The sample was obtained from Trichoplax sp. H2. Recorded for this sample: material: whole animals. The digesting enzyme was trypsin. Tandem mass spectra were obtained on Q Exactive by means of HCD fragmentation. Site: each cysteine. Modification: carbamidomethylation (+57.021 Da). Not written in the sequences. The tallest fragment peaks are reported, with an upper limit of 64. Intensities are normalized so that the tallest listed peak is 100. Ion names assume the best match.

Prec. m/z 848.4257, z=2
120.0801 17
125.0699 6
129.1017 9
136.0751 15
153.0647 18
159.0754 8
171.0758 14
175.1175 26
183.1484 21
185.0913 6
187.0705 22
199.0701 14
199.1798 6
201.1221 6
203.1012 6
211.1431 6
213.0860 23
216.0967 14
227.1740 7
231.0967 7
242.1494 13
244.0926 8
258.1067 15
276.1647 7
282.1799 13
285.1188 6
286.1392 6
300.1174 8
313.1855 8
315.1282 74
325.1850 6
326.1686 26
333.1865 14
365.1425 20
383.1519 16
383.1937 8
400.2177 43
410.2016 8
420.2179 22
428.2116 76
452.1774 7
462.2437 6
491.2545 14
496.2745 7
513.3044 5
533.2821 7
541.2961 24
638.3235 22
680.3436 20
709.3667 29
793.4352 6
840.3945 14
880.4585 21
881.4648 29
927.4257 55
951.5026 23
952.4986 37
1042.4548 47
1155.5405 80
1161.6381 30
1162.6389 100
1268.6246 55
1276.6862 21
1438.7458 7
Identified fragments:
m/z 175.12: y1
m/z 333.19: y3
m/z 420.22: y4
m/z 491.25: y5
m/z 638.32: y6
m/z 709.37: y7
m/z 840.39: y8
m/z 927.43: y9
m/z 1042.45: y10
m/z 1155.54: y11
m/z 1268.62: y12
m/z 187.07: b2
m/z 258.11: b3
m/z 315.13: b4
m/z 428.21: b5
m/z 541.30: b6
m/z 410.20: b5-H2O
m/z 159.08: a2
m/z 400.22: a5
m/z 513.30: a6
m/z 199.18: int LI-CO
m/z 227.17: int LI
m/z 242.15: int AGL
m/z 313.19: int AAGL
m/z 120.08: immonium F
Peptide call: DAAGLILDSMAFASTGR, probability 0.99
Mods: none
Molecular formula: C72H118N20O25S
Calculated mass: 1694.8298 Da
Precursor error: +4.2 ppm
Cleavages seen: 14 of 16
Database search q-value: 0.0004
Protein: Aminopeptidase (TRIADDRAFT_63531, B3RHX6)
Location: 692-708
Residues the ladder does not order: D1-A2, T15-G16